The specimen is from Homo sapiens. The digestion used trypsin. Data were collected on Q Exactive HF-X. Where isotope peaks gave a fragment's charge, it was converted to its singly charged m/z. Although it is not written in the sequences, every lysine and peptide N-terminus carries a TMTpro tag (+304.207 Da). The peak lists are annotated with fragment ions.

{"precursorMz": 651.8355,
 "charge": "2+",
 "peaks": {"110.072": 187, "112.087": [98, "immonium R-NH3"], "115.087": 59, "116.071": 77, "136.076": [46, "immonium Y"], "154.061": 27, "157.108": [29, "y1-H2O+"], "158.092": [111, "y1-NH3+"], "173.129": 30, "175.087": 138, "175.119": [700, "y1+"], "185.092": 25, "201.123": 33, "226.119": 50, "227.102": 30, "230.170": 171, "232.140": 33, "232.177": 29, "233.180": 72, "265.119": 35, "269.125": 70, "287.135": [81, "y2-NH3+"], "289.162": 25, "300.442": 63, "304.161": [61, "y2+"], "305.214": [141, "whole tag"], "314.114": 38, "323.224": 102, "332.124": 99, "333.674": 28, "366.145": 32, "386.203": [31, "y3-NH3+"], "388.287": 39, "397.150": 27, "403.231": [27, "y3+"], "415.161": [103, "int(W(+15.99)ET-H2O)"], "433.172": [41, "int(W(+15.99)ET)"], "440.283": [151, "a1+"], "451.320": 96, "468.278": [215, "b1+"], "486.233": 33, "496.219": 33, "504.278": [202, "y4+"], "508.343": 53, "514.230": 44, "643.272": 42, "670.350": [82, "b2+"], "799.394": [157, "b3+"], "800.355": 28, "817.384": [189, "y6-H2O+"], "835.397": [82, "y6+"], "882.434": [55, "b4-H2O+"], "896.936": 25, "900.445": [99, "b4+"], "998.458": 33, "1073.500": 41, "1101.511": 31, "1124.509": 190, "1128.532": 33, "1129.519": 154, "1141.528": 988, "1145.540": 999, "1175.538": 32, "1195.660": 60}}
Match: YW(+15.99)ETVER
Probability: 0.90
Alternatives: none
Molecular formula: C53[13C]7H88N12[15N]2O18 | Intensity explained: 38% | Order not fixed by the main ion series: none